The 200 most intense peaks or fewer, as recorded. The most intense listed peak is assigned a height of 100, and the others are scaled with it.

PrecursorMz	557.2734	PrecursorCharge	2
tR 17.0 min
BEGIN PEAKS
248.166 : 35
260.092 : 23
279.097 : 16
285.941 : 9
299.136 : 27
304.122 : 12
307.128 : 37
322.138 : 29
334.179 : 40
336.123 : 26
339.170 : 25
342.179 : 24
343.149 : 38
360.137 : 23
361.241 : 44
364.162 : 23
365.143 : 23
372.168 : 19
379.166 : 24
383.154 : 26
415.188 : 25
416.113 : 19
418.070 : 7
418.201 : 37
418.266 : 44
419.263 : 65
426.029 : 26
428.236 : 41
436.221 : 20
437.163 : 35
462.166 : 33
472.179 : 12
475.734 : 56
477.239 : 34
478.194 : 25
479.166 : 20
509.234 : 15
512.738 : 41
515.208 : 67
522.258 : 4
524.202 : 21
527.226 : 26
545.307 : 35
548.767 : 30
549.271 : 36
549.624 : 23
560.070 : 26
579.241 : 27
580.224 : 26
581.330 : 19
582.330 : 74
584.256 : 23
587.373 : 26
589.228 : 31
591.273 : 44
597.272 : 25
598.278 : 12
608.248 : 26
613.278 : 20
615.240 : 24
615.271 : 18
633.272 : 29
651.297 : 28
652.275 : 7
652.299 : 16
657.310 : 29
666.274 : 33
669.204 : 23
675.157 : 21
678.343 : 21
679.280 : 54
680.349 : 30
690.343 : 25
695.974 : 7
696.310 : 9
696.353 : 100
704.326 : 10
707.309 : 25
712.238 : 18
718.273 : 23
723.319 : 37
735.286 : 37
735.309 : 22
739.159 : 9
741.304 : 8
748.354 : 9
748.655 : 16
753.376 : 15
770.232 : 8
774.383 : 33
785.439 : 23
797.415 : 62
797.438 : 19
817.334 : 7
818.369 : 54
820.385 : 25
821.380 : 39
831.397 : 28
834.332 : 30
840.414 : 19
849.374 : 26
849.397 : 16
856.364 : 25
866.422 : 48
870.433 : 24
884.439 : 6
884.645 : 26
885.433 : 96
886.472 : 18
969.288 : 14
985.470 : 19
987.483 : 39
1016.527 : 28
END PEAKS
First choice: QTSTDYGLTK 0.99
Molecular formula: C47H76N12O19 | Explained intensity: 20% | Bond coverage: 7 of 9 | Precursor neutral mass: 1112.532 Da | Stretches of unproven order: L8-K10
Peak identities: b3-H2O = 299.136 | y3 = 361.241 | b4 = 418.201 | y4 = 418.266 | b5-H2O = 515.208 | parent-NH3++ = 548.767 | parent-NH3++ M+1 = 549.271 | y5 = 581.330 | y6-H2O = 678.343 | y6 = 696.353 | b7-H2O = 735.286 | y7 = 797.415 | b8-NH3 = 849.374 | y8-H2O = 866.422 | y8 = 884.439 | y9 = 985.470

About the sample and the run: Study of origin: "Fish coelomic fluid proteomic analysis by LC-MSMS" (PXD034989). Digestion protease: trypsin. The spectra were recorded on timsTOF Pro.